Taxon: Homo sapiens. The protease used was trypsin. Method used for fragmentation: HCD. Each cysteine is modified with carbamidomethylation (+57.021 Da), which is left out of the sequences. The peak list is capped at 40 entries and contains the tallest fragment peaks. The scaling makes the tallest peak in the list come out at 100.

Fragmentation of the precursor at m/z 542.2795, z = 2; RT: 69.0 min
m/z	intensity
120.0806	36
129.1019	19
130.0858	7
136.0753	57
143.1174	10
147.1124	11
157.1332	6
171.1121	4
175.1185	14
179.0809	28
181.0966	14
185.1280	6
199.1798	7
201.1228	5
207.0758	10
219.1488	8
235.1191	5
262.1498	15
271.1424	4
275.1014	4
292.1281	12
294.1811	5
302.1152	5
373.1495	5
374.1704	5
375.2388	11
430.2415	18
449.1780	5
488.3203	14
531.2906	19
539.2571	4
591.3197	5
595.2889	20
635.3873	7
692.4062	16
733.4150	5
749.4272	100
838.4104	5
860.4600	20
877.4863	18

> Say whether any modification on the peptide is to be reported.
Yes, the peptide has carbamylation on the N-terminus.

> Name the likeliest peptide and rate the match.
(+43.01)-YQGGFLISR [high]

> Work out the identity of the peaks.
- Imm-F, 120.0806
- Imm-Y, 136.0753
- y1, 175.1185
- a1, 179.0809
- int IS, 201.1228
- b1, 207.0758
- y2, 262.1498
- y3, 375.2388
- y8-H2O^2, 430.2415
- b4, 449.1780
- y4, 488.3203
- y5, 635.3873
- y6, 692.4062
- y7, 749.4272
- y8-NH3, 860.4600
- y8, 877.4863

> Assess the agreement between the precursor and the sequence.
Error -5.9 ppm vs. calculated m/z 542.2827.